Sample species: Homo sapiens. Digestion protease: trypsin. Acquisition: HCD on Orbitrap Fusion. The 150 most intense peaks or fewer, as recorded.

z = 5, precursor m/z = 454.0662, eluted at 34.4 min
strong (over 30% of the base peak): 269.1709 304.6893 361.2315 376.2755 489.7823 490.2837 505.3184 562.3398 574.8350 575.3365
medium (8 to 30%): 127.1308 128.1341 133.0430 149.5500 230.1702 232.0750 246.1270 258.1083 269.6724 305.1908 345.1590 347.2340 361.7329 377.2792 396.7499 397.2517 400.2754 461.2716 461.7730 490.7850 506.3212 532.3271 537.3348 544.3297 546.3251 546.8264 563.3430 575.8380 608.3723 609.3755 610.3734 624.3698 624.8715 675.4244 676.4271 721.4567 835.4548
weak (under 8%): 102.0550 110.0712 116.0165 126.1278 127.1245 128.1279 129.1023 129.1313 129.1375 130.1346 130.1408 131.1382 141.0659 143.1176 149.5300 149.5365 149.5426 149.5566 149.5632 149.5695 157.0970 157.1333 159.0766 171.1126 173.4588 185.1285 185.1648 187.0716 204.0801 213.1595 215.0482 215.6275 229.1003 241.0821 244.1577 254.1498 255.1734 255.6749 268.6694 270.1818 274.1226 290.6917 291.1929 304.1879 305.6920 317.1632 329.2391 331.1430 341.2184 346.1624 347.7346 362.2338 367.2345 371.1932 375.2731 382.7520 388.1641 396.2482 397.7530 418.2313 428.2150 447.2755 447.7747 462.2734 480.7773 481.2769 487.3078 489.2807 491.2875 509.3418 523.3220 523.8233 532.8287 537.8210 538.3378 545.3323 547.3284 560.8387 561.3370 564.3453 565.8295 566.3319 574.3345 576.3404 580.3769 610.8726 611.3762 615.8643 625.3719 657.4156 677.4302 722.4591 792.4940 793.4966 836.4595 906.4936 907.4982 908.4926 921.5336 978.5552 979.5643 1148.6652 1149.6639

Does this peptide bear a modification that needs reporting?
Yes, it bears a TMT 6/10/11-plex tag on the N-terminus, carbamidomethylation on C14 and a TMT 6/10/11-plex tag on K18.

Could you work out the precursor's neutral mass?
From (m/z − 1.00728) × 5 we get 2265.295 Da.

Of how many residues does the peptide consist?
The peptide is 18 residues long.

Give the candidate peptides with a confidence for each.
[TMT6plex]-VAHALAEGLGVIAC[Carbamidomethyl]IGEK[TMT6plex]
Assignment confidence: 0.99
Could also be: none in contention

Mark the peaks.
* 102.0550 = imm(E)
* 110.0712 = imm(H)
* 126.1278 = tag reporter
* 127.1245 = tag reporter
* 127.1308 = tag reporter
* 128.1279 = tag reporter
* 128.1341 = tag reporter
* 129.1023 = int GV-CO
* 129.1313 = tag reporter
* 129.1375 = tag reporter
* 130.1346 = tag reporter
* 130.1408 = tag reporter
* 131.1382 = tag reporter
* 133.0430 = imm(C(cam))
* 143.1176 = int GL-CO
* 157.0970 = int GV
* 157.1333 = int AL-CO
* 159.0766 = int EG-CO
* 171.1126 = int GL
* 185.1285 = int AL
* 185.1648 = int VI-CO
* 187.0716 = int EG
* 204.0801 = int AC[Carbamidomethyl]-CO
* 213.1595 = int VI
* 230.1702 = whole tag
* 232.0750 = int AC[Carbamidomethyl]
* 244.1577 = y2-H2O 2+
* 246.1270 = int C[Carbamidomethyl]I-CO
* 258.1083 = int AEG
* 269.1709 = b3 2+
* 269.6724 = b3 2+ iso1
* 270.1818 = int LGV
* 274.1226 = int C[Carbamidomethyl]I
* 304.6893 = b4 2+
* 305.1908 = b4 2+ iso1
* 305.6920 = b4 2+ iso2
* 329.2391 = b1
* 331.1430 = int C[Carbamidomethyl]IG
* 341.2184 = int GVIA
* 345.1590 = int IAC[Carbamidomethyl]
* 346.1624 = int IAC[Carbamidomethyl] iso1
* 361.2315 = b5 2+
* 361.7329 = b5 2+ iso1
* 362.2338 = b5 2+ iso2
* 371.1932 = int LAEG
* 376.2755 = y1
* 377.2792 = y1 iso1
* 396.7499 = b6 2+
* 397.2517 = b6 2+ iso1
* 397.7530 = b6 2+ iso2
* 400.2754 = b2
* 418.2313 = y5 2+
* 461.2716 = b7 2+
* 461.7730 = b7 2+ iso1
* 462.2734 = b7 2+ iso2
* 480.7773 = b8-H2O 2+
* 481.2769 = b8-H2O 2+ iso1
* 487.3078 = y2-H2O
* 489.7823 = b8 2+
* 490.2837 = b8 2+ iso1
* 490.7850 = b8 2+ iso2
* 491.2875 = b8 2+ iso3
* 505.3184 = y2
* 506.3212 = y2 iso1
* 509.3418 = a3
* 537.3348 = b3
* 538.3378 = b3 iso1
* 544.3297 = y3-H2O
* 545.3323 = y3-H2O iso1
* 546.3251 = b9 2+
* 546.8264 = b9 2+ iso1
* 547.3284 = b9 2+ iso2
* 562.3398 = y3
* 563.3430 = y3 iso1
* 564.3453 = y3 iso2
* 565.8295 = b10-H2O 2+
* 566.3319 = b10-H2O 2+ iso1
* 574.8350 = b10 2+
* 575.3365 = b10 2+ iso1
* 575.8380 = b10 2+ iso2
* 576.3404 = b10 2+ iso3
* 580.3769 = a4
* 608.3723 = b4
* 609.3755 = b4 iso1
* 624.3698 = b11 2+
* 624.8715 = b11 2+ iso1
* 625.3719 = b11 2+ iso2
* 657.4156 = y4-H2O
* 675.4244 = y4
* 676.4271 = y4 iso1
* 677.4302 = y4 iso2
* 721.4567 = b5
* 722.4591 = b5 iso1
* 792.4940 = b6
* 793.4966 = b6 iso1
* 835.4548 = y5
* 836.4595 = y5 iso1
* 906.4936 = y6
* 907.4982 = y6 iso1
* 921.5336 = b7
* 978.5552 = b8
* 979.5643 = b8 iso1
* 1148.6652 = b10
* 1149.6639 = b10 iso1

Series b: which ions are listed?
b1, b2, b3, b4, b5, b6, b7, b8, b9, b10 and b11.

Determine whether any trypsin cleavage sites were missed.
Zero.

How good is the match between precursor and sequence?
Calculation gives m/z 454.0657, hence an error of +1.1 ppm.